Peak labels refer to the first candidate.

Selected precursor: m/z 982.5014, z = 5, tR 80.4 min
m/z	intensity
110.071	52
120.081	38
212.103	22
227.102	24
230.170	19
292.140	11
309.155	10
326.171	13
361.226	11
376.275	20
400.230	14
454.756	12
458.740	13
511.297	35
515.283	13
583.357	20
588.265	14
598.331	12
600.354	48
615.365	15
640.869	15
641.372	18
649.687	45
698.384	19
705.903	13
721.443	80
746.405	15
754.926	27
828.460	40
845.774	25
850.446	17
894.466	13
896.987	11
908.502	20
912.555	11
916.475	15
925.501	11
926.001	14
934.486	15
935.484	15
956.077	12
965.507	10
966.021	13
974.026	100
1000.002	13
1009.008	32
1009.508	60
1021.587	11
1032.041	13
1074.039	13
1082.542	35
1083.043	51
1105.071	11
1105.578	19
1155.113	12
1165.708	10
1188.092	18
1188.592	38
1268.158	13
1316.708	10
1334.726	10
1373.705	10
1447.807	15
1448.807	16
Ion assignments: {"376.275": "y1", "1165.708": "y6", "583.357": "y6^2", "640.869": "y7^2", "698.384": "y8^2", "754.926": "y9^2", "828.460": "y10^2", "896.987": "y11^2", "598.331": "y11^3", "925.501": "y12^2", "974.026": "y13^2", "649.687": "y13^3", "1105.071": "y15^2", "615.365": "b4", "746.405": "b5", "934.486": "b7", "1334.726": "b11", "1447.807": "b12", "850.446": "b14^2", "1009.008": "b17^2", "1082.542": "b18^2", "1188.092": "b20^2", "965.507": "y13-NH3^2", "916.475": "b7-H2O", "1316.708": "b11-H2O", "935.484": "b16-H2O^2", "1000.002": "b17-H2O^2", "212.103": "int(PN)", "227.102": "int(PE)", "292.140": "int(PGH)", "309.155": "int(PNP)", "326.171": "int(PEV)", "588.265": "int(PEVFD)", "110.071": "immonium H", "120.081": "immonium F", "230.170": "tag ion", "641.372": "y7^2+i", "926.001": "y12^2+i", "1009.508": "b17^2+i", "1083.043": "b18^2+i", "1105.578": "y15^2+i", "1188.592": "b20^2+i", "1448.807": "b12+i"}
Candidate: (tmt)-GTQVMTSLTSVLHDSTEFPNPEVFDPGHFLDDNGNFK(tmt)K(tmt)
P(correct): 99%
PTMs: a TMT 6/10/11-plex tag on the N-terminus, a TMT 6/10/11-plex tag on K37 and a TMT 6/10/11-plex tag on K38
Calculated mass: 4907.4685 Da
Precursor mass error: +0.4 ppm
Intensity explained: 71%
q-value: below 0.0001
Precursor neutral mass: 4907.471 Da
Stretches of unproven order: G1-V4, T6-S7, L8-V11, H13-D14, S15-E17, P19-N20, P21-V23, F24-D25, N33-K37

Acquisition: Source species: Mus musculus. Sample conditions: strain: C57BL/6N; sex: male and female mixed in TMT set. Proteins were subjected to digestion with trypsin. The instrument in this experiment was Orbitrap Exploris 240; ions were fragmented by HCD.